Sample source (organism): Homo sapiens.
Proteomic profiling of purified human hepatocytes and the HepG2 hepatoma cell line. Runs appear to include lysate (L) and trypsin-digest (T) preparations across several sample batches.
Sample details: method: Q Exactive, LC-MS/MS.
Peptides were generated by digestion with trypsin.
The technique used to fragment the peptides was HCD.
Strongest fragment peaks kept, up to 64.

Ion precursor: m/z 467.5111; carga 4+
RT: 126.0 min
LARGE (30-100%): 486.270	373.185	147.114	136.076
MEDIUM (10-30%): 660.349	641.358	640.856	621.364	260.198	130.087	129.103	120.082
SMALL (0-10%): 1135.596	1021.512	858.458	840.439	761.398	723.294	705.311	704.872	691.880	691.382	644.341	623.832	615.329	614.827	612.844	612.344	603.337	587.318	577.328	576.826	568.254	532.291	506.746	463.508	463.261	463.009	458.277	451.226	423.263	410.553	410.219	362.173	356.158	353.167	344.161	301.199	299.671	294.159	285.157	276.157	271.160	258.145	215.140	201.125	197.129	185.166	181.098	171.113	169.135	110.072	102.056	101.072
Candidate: RTDLTGAFRLDPTYLK, confident
Modified residues: none; Chemical formula: C84H135N23O25; Calculated mass: 1865.9999 Da; Intensity explained: 73%; Bond coverage: 9 of 15; From protein: Aromatic-L-amino-acid decarboxylase (DDC, P20711); Residues: 319-334; Taxon: Homo sapiens; Order not fixed by the main ion series: R1-D3, F8-D11, P12-T13
Assignments:
* 120.082 = imm(F)
* 129.103 = y1-H2O+
* 130.087 = y1-NH3+
* 136.076 = imm(Y)
* 147.114 = y1+
* 197.129 = internal LT-H2O
* 215.140 = internal LT
* 260.198 = y2+
* 285.157 = b5-H2O++
* 294.159 = b5++
* 344.161 = internal PTY-H2O
* 356.158 = b3-NH3+
* 362.173 = internal PTY
* 373.185 = b3+
* 423.263 = y3+
* 458.277 = a4+
* 463.009 = prec-H2O++++
* 463.261 = prec-H2O++++ M+1
* 463.508 = prec-H2O++++ M+2
* 486.270 = b4+
* 532.291 = internal FRLD
* 576.826 = y9++
* 577.328 = y9++ M+1
* 587.318 = b5+
* 603.337 = y10-H2O++
* 612.344 = y10++
* 612.844 = y10++ M+1
* 614.827 = b11-H2O++
* 615.329 = b11-H2O++ M+1
* 621.364 = y5+
* 623.832 = b11++
* 640.856 = y11++
* 641.358 = y11++ M+1
* 644.341 = b6+
* 691.382 = y12++
* 691.880 = y12++ M+1